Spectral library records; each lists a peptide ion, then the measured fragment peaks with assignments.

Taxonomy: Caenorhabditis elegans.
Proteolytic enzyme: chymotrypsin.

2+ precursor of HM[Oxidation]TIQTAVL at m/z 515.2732
-----
> 101.071:5 imm Q
> 102.055:3
> 110.071:7 imm H
> 120.081:6
> 129.103:17
> 132.102:18 y(1)
> 136.076:21
> 141.066:4
> 143.118:5 internal AV-CO
> 157.134:3
> 158.093:2
> 166.087:5
> 169.061:5
> 171.113:4 internal AV
> 173.092:4 internal TA
> 182.081:2
> 185.129:2
> 186.088:7
> 195.077:3
> 197.129:4
> 204.077:2
> 212.103:12 internal QT-H2O
> 212.140:2
> 217.137:2
> 221.104:5 b(2)-CH4SO
> 223.119:2
> 230.078:2
> 230.114:3 internal QT
> 231.171:20 y(2)
> 235.108:2
> 242.150:4 internal IQ
> 242.187:2
> 243.134:10
> 249.091:2 internal M[Oxidation]T
> 250.120:4 b(4)(2+)
> 251.151:4
> 253.119:2
> 263.103:2
> 268.129:2
> 284.088:2
> 285.102:15 b(2)
> 285.156:9
> 301.115:5
> 329.150:5
> 337.152:2
> 339.203:2
> 347.156:4
> 350.135:2
> 350.219:2
> 355.162:4
> 369.723:3
> 370.246:2
> 371.193:4
> 383.156:2
> 386.150:9 b(3)
> 435.236:3 b(4)-CH4SO
> 455.208:4
> 456.283:3
> 471.239:15 a(4)
> 481.224:9 b(4)-H2O
> 497.308:2
> 499.235:36 b(4)
> 563.294:5 b(5)-CH4SO
> 609.283:2 b(5)-H2O
> 611.425:3
> 627.293:39 b(5)
> 630.383:6
> 641.363:2
> 644.375:2
> 646.332:9
> 653.310:2
> 664.342:5 b(6)-CH4SO
> 682.335:6
> 684.315:5
> 691.352:2
> 692.320:2
> 700.348:2 a(6)
> 707.383:5
> 710.330:100 b(6)-H2O
> 717.369:8
> 720.428:2
> 725.467:3
> 728.341:34 b(6)
> 729.450:2
> 735.380:13 b(7)-CH4SO
> 736.346:2
> 753.372:8
> 755.352:3
> 763.356:3
> 771.383:5 a(7)
> 781.367:21 b(7)-H2O
> 799.377:27 b(7)
> 834.448:2 b(8)-CH4SO
> 844.474:2
> 851.524:6
> 898.448:3 b(8)
> 915.508:14
> 937.584:6
> 964.607:31
> 1011.561:4
-----
Estimated probability: 0.99

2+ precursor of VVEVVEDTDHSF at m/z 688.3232
-----
> 120.082:8 imm F
> 129.102:27
> 136.076:4
> 166.087:8 y(1)
> 171.149:100 a(2)
> 173.092:4
> 173.129:4
> 183.113:9
> 187.072:4
> 199.071:4
> 199.108:3
> 199.144:67 b(2)
> 201.124:34 internal VE-CO
> 205.098:3
> 207.098:6
> 209.093:3
> 211.108:4 internal VE-H2O
> 215.139:3
> 225.099:13 internal HS
> 228.171:4
> 229.119:34 internal VE
> 237.088:7
> 240.135:7
> 243.135:6
> 244.094:5
> 253.094:10 internal DH
> 253.166:17
> 258.109:3
> 260.125:3
> 263.140:31
> 270.181:4
> 298.141:4
> 300.155:3
> 302.151:4
> 308.125:7
> 310.177:6 b(3)-H2O
> 315.131:5
> 328.187:61 b(3)
> 329.220:3
> 340.126:4 internal DHS
> 344.145:4 internal VED
> 354.143:5 internal TDH
> 372.168:12 y(3)-H2O
> 390.178:24 y(3)
> 398.288:6
> 399.261:4 a(4)
> 402.214:7
> 408.291:5
> 409.256:4
> 410.296:3
> 426.283:48
> 427.257:10 b(4)
> 441.174:10 internal TDHS
> 463.713:5
> 468.706:4
> 469.170:7 internal DTDH
> 505.205:8 y(4)
> 519.346:3
> 521.350:4
> 541.347:17
> 552.205:4
> 556.200:4
> 570.218:10
> 577.355:9
> 588.242:5 y(5)-H2O
> 595.367:12
> 598.213:13
> 606.253:11 y(5)
> 653.381:5
> 667.235:3
> 669.286:12
> 671.389:3
> 685.245:7
> 697.282:10
> 703.270:11 y(6)-H2O
> 721.281:20 y(6)
> 753.292:5
> 784.312:10
> 796.349:5
> 814.300:3
> 822.316:7
> 832.313:14 y(7)-H2O
> 840.326:17
> 850.323:28 y(7)
> 883.383:4
> 897.395:6
> 907.384:4
> 907.402:4
> 925.402:11
> 931.383:10 y(8)-H2O
> 949.391:39 y(8)
> 953.410:6
> 994.404:3
> 1012.427:6
> 1030.441:7 y(9)-H2O
> 1039.500:7
> 1048.461:16 y(9)
> 1141.476:4
> 1159.491:14 y(10)-H2O
> 1177.501:20 y(10)
-----
Estimated probability: 0.99

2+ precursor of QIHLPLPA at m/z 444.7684
-----
> 110.071:8 imm H
> 120.081:3
> 122.081:2
> 129.102:6
> 132.102:1
> 136.076:2
> 166.086:1
> 173.129:1
> 183.150:2 internal LP-CO
> 187.108:100 y(2)
> 187.144:3
> 188.071:2
> 196.145:2
> 201.123:3
> 202.082:2
> 208.955:1
> 211.108:1
> 211.144:1 internal LP
> 213.068:1
> 214.155:3 a(2)
> 223.155:5 internal IH-CO
> 226.119:1
> 230.077:6
> 242.150:2 b(2)
> 245.186:2
> 251.150:14 internal IH
> 261.135:3
> 266.944:2
> 279.145:4
> 286.172:2 b(5)-H2O(2+)
> 289.103:2
> 294.181:2
> 295.130:1
> 313.140:1
> 328.716:1
> 330.167:3
> 334.188:3
> 339.203:3
> 340.150:3
> 343.189:1
> 344.172:2
> 349.106:4
> 359.028:1
> 361.199:17 b(3)-H2O
> 364.235:2 internal IHL
> 373.182:1
> 374.218:5
> 376.198:2
> 379.209:36 b(3)
> 392.229:13
> 407.203:1
> 426.198:1
> 433.292:1
> 447.272:8
> 461.287:5 internal IHLP
> 464.298:5 a(4)
> 471.272:1
> 474.283:12 b(4)-H2O
> 487.228:4
> 489.282:14
> 492.293:14 b(4)
> 561.354:2 a(5)
> 571.336:2 b(5)-H2O
> 589.345:4 b(5)
> 656.425:1
> 676.773:1
> 684.421:3 b(6)-H2O
> 702.430:4 b(6)
-----
Estimated probability: 0.98

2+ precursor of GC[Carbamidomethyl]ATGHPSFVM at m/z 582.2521
-----
> 110.071:23 imm H
> 120.081:29 imm F
> 127.050:4
> 129.102:27
> 133.032:35
> 133.043:8 imm C(cam)
> 136.076:5
> 150.059:100 y(1)
> 153.066:7
> 156.012:4
> 157.097:4 internal PS-CO
> 164.082:5
> 166.086:10
> 173.092:5 internal AT
> 173.129:6
> 184.007:8
> 185.092:14 internal PS
> 190.065:30 a(2)
> 195.088:12 internal GH
> 198.088:42
> 201.033:45
> 201.124:8
> 218.060:64 b(2)
> 219.150:16 internal FV-CO
> 232.075:5 internal C[Carbamidomethyl]A
> 235.108:5 internal SF
> 235.120:12 internal HP
> 244.112:10
> 247.145:9 internal FV
> 249.127:34 y(2)
> 272.107:6
> 289.097:9 b(3)
> 296.136:30 internal TGH
> 304.141:5
> 314.150:24 internal PSF-H2O
> 321.168:11
> 332.161:39 internal PSF
> 333.124:4 internal C[Carbamidomethyl]AT
> 339.178:29
> 347.144:5
> 349.162:6
> 349.188:9
> 367.173:57 internal ATGH
> 390.145:5 b(4)
> 403.235:25
> 431.229:29 internal PSFV
> 449.187:4 b(9)-H2O(2+)
> 462.212:6
> 464.226:4
> 469.219:5 internal HPSF
> 480.222:5
> 508.231:7
> 526.242:5
> 527.204:5
> 533.248:8
> 538.221:5
> 551.258:12
> 556.230:57 a(6)
> 566.215:16 b(6)-H2O
> 568.286:8
> 580.281:45 y(5)
> 584.226:98 b(6)
> 599.295:8
> 609.278:11
> 625.310:7
> 627.289:12
> 638.274:7
> 652.321:8
> 658.278:6
> 670.331:18
> 680.315:16
> 681.277:6 b(7)
> 686.273:10
> 698.327:23
> 715.353:6
> 717.340:5 y(6)
> 726.358:11
> 740.316:5 a(8)
> 750.300:20 b(8)-H2O
> 763.934:4
> 768.310:27 b(8)
> 769.400:14
> 774.359:8 y(7)
> 779.386:6
> 797.395:27
> 812.353:4
> 830.361:6
> 851.359:5
> 858.360:5
> 869.374:26
> 875.407:18 y(8)
> 887.384:76 a(9)
> 897.367:42 b(9)-H2O
> 915.378:77 b(9)
> 928.433:4 y(9)-H2O
> 946.445:24 y(9)
> 985.424:4
> 986.452:17 a(10)
> 996.432:5 b(10)-H2O
> 1014.447:23 b(10)
-----
Estimated probability: 0.99